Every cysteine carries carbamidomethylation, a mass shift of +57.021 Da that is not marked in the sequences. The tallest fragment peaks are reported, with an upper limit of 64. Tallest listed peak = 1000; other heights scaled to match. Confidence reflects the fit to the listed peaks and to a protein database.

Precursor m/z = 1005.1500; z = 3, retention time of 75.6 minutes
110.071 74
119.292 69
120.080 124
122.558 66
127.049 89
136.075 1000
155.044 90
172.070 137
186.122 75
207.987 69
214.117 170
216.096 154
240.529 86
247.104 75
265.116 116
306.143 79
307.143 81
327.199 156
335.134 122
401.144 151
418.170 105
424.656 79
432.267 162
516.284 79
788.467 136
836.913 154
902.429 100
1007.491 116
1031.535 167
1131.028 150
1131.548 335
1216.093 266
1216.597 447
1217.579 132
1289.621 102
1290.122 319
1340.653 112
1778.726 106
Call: GNYTFGLTEQVMFHEIDQDKIDRTR, probability 90%
PTMs: none
Molecular formula: C131H201N37O43S
Theoretical neutral mass: 3012.4400 Da
Error: -3.9 ppm
Bond coverage: 10 of 24
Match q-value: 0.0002
Order taken from the database: G1-N2, G6-L7, T8-V11, F13-D17, Q18-D19, K20-D22, R23-R25
Assignments: 432.267 (y3); 788.467 (y6); 1031.535 (y8); 516.284 (y8++); 836.913 (y13++); 902.429 (y14++); 1131.028 (y18++); 1216.093 (y20++); 1289.621 (y21++); 172.070 (b2); 335.134 (b3); 1007.491 (y16-NH3++); 155.044 (b2-NH3); 418.170 (b4-H2O); 307.143 (a3); 247.104 (int YT-H2O); 265.116 (int YT); 306.143 (int TFG); 110.071 (immonium H); 120.080 (immonium F); 136.075 (immonium Y); 1216.597 (y20++ isotope)

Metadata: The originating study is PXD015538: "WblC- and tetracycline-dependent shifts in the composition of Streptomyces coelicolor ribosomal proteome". Organism of origin: Streptomyces coelicolor A3(2). The study tests whether the antibiotic-responsive transcription factor WblC (WhiB7) changes the protein composition of ribosomes during tetracycline stress in Streptomyces coelicolor. 70S ribosome fractions from untreated wild type, tetracycline-treated wild type and tetracycline-treated ΔwblC cells were compared by label-free quantitative proteomics. Sample details: strain: A3(2); material: 70S ribosome fraction; genotype: wild type; treatment: untreated. The peptides result from digestion with trypsin. Mass spectrometer Q Exactive, fragmentation HCD.